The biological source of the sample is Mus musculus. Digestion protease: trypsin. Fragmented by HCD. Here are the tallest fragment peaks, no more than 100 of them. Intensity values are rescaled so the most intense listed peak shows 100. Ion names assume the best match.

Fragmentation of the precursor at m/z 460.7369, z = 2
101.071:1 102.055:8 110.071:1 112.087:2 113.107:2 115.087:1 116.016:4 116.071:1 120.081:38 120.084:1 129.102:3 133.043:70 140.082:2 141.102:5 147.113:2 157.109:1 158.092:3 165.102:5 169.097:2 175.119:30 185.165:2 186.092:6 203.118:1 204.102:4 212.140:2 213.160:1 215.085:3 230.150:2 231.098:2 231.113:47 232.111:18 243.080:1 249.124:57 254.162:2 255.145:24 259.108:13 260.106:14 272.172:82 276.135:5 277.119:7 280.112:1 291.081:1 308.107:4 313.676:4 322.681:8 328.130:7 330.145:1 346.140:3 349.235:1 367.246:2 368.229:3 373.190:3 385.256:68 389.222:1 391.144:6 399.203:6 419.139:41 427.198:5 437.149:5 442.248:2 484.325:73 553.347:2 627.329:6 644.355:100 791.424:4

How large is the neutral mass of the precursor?
919.459 Da, the result of (m/z minus 1.00728) times 2.

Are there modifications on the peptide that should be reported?
Yes, it has carbamidomethylation on C3.

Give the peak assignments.
644.36 is y5, 272.17 is y2, 484.33 is y4, 133.04 is immonium C(cam), 385.26 is y3, 249.12 is a2, 419.14 is b3-H2O, 120.08 is immonium F, 175.12 is y1, 255.15 is y2-NH3, 232.11 is int(C[+57.0215]V-CO), 260.11 is int(C[+57.0215]V), 259.11 is b2-H2O, 322.68 is y5++, 102.06 is a1, 277.12 is b2, 627.33 is y5-NH3, 437.15 is b3, 791.42 is y6, 308.11 is int(FC[+57.0215]), 368.23 is y3-NH3, 158.09 is y1-NH3, 373.19 is int(C[+57.0215]VI), 254.16 is y2-H2O, 112.09 is immonium R-NH3, 185.17 is int(VI-CO), 367.25 is y3-H2O, 157.11 is y1-H2O, 213.16 is int(VI), 280.11 is int(FC[+57.0215]-CO)

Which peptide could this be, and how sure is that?
EFC[+57.0215]VIPR
Reliability: 0.99

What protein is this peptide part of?
Transcobalamin-2 (Tcn2, O88968), residues 19 to 25.

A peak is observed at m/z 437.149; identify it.
Identity of m/z 437.149: b3 - the first 3 residues (EFC), charge 1+.

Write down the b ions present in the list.
b2 and b3.